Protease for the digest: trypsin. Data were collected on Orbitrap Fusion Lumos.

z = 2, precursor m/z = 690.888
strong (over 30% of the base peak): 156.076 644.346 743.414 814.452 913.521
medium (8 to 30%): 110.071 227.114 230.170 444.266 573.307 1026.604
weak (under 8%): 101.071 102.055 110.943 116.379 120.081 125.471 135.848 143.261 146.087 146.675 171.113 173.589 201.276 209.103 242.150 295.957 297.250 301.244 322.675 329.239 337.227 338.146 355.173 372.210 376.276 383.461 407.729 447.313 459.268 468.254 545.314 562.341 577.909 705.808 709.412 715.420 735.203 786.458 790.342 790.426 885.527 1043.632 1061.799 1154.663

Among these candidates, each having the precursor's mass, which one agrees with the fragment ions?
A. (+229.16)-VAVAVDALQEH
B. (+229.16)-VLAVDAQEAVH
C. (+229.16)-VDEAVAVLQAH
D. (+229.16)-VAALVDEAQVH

The answer is C. Ion types: b and y; matched: 2 for A, 2 for B, 13 for C and 2 for D.

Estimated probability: 0.99
Fragment matches:
m/z 156.076: y1
m/z 227.114: y2
m/z 355.173: y3
m/z 468.254: y4
m/z 329.239: b1
m/z 444.266: b2
m/z 573.307: b3
m/z 644.346: b4
m/z 743.414: b5
m/z 814.452: b6
m/z 913.521: b7
m/z 1026.604: b8
m/z 1154.663: b9
m/z 209.103: y2-H2O
m/z 338.146: y3-NH3
m/z 301.244: a1
m/z 545.314: a3
m/z 715.420: a5
m/z 786.458: a6
m/z 885.527: a7
m/z 171.113: int(AV)
m/z 242.150: int(LQ)
m/z 101.071: Imm-Q
m/z 102.055: Imm-E
m/z 110.071: Imm-H
m/z 230.170: tag ion